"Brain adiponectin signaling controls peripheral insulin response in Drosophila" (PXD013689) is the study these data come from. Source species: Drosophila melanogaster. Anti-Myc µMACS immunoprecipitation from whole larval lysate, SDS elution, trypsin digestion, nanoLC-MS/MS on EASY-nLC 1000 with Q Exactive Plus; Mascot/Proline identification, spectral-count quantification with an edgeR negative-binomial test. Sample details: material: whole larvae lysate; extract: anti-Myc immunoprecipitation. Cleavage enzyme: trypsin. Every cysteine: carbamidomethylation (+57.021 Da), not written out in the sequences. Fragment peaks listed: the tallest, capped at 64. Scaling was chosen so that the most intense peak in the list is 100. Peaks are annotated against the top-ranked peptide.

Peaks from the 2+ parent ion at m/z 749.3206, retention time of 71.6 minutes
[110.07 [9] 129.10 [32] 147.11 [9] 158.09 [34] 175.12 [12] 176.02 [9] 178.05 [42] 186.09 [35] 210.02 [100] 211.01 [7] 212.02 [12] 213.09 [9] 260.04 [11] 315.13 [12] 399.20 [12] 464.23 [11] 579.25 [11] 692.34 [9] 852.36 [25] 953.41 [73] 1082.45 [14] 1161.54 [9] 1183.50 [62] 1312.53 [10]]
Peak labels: 158.09 [a2] | 175.12 [y1] | 186.09 [b2] | 315.13 [b3] | 464.23 [y4] | 579.25 [y5] | 692.34 [y6] | 852.36 [y7] | 953.41 [y8] | 1082.45 [y9] | 1183.50 [y10] | 1312.53 [y11]
Ranked matches: {"NAETETCLDTMGR": 0.99}
PTMs: only the fixed ones; Mass error: +2.1 ppm; Intensity explained: 54%; Cleavages seen: 9 of 12; Species: Drosophila melanogaster; Observed mass: 1496.627 Da; Residues the ladder does not order: N1-A2, T10-G12